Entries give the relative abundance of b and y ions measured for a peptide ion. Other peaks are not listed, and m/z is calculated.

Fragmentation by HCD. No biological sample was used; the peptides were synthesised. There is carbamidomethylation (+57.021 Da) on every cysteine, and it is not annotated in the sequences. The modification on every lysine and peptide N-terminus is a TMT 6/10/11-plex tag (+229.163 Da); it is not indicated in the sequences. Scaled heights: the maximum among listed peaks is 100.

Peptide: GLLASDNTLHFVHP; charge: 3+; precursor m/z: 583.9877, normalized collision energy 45
116.071	78	y1
253.130	9	y2
287.192	21	b1
352.198	10	y3
400.276	91	b2
513.360	100	b3
584.397	60	b4
626.348	6	b10²⁺
636.325	10	y5
671.429	23	b5
786.456	61	b6
900.499	28	b7
1001.547	31	b8
1114.631	23	b9

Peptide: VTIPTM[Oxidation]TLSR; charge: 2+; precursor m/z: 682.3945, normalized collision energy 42
175.119	57	y1
262.151	10	y2
329.239	70	b1
375.235	27	y3
430.286	100	b2
476.283	13	y4
543.370	83	b3
640.423	1	b4
741.471	10	b5
821.419	2	y7
1035.550	1	y9
1102.638	1	b8

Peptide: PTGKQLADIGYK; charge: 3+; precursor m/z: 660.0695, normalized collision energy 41
327.223	2	b1
376.276	55	y1
421.779	16	b4²⁺
428.271	13	b2
485.292	8	b3
485.808	40	b5²⁺
539.339	20	y2
542.350	25	b6²⁺
577.869	11	b7²⁺
596.361	57	y3
635.382	100	b8²⁺
691.924	5	b9²⁺
709.445	57	y4
720.435	11	b10²⁺
747.458	1	y9²⁺
775.969	6	y10²⁺
801.966	2	b11²⁺
824.472	18	y5
826.493	4	y11²⁺
895.509	17	y6
970.609	4	b5
1008.593	9	y7
1083.693	2	b6
1136.651	4	y8
1154.730	2	b7
1269.757	7	b8

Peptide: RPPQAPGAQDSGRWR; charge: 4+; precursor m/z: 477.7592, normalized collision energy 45
175.119	84	y1
192.112	4	y4³⁺
193.639	4	b1²⁺
242.166	5	b2²⁺
287.664	7	y4²⁺
290.692	22	b3²⁺
331.180	100	y5²⁺
354.721	34	b4²⁺
361.198	44	y2
377.188	3	y10³⁺
386.271	23	b1
388.694	4	y6²⁺
390.240	41	b5²⁺
438.766	23	b6²⁺
452.723	3	y7²⁺
467.277	88	b7²⁺
488.241	10	y8²⁺
502.796	14	b8²⁺
516.752	28	y9²⁺
565.279	24	y10²⁺
580.377	18	b3
600.797	5	y11²⁺
624.338	11	b10²⁺
661.353	12	y5
664.826	3	y12²⁺
708.435	10	b4
713.353	4	y13²⁺
776.380	7	y6
779.473	11	b5
933.547	7	b7
1032.497	3	y9

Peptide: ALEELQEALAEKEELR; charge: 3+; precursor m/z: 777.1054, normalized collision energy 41
175.119	40	y1
288.203	52	y2
301.207	43	b1
414.291	28	b2
417.246	14	y3
452.277	12	y5²⁺
516.798	3	y6²⁺
543.334	47	b3
546.288	6	y4
552.317	7	y7²⁺
608.859	5	y8²⁺
644.377	30	y9²⁺
672.377	100	b4
708.898	5	y10²⁺
772.928	5	y11²⁺
785.461	41	b5
829.470	7	y12²⁺
892.514	3	b12²⁺
893.991	5	y13²⁺
903.546	9	y5
913.519	21	b6
957.035	5	b13²⁺
958.512	5	y14²⁺
1015.054	6	y15²⁺
1021.557	6	b14²⁺
1032.589	8	y6
1042.562	18	b7
1078.099	7	b15²⁺
1103.626	17	y7
1113.599	14	b8
1216.710	11	y8
1226.683	5	b9
1287.747	11	y9
1297.720	3	b10
1416.790	9	y10
1426.763	2	b11
1544.848	5	y11
1657.932	3	y12

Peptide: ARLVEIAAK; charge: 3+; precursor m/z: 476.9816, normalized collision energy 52
229.158	100	b2²⁺
285.700	12	b3²⁺
301.207	59	b1
335.234	14	b4²⁺
376.276	67	y1
399.755	67	b5²⁺
447.313	57	y2
456.297	10	b6²⁺
457.308	27	b2
491.816	6	b7²⁺
518.350	47	y3
570.393	8	b3
631.434	8	y4
669.461	10	b4
760.477	2	y5
798.503	29	b5
911.588	2	b6
982.625	2	b7

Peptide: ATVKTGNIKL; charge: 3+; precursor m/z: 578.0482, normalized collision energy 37
301.207	64	b1
402.255	44	b2
429.794	43	b4²⁺
480.318	37	b5²⁺
489.360	59	y2
501.323	37	b3
508.829	19	b6²⁺
565.850	82	b7²⁺
602.444	24	y3
616.411	46	y7²⁺
622.392	46	b8²⁺
665.945	31	y8²⁺
716.469	100	y9²⁺
773.508	49	y5
874.556	40	y6
1130.693	8	b7
1231.814	5	y7
1243.777	4	b8

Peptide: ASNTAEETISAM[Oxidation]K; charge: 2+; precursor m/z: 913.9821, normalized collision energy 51
301.207	100	b1
376.276	38	y1
388.239	65	b2
502.282	82	b3
603.330	75	b4
674.367	53	b5
803.410	56	b6
932.452	31	b7
1033.500	9	b8
1146.584	2	b9

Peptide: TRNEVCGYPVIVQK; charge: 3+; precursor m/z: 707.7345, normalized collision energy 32
244.163	2	b2²⁺
252.671	4	y2²⁺
302.205	4	y3²⁺
358.747	2	y4²⁺
365.706	7	b4²⁺
376.276	31	y1
415.240	4	b5²⁺
456.808	27	y6²⁺
487.319	7	b2
495.255	7	b6²⁺
504.334	56	y2
523.766	25	b7²⁺
538.339	2	y7²⁺
603.403	69	y3
605.298	100	b8²⁺
653.824	36	b9²⁺
703.358	84	b10²⁺
716.487	58	y4
730.405	2	b4
759.900	53	b11²⁺
809.435	20	b12²⁺
815.555	16	y5
829.473	4	b5
873.464	7	b13²⁺
912.608	55	y6
1046.525	13	b7
1132.693	2	y8
1209.588	45	b8
1405.710	9	b10
1518.794	4	b11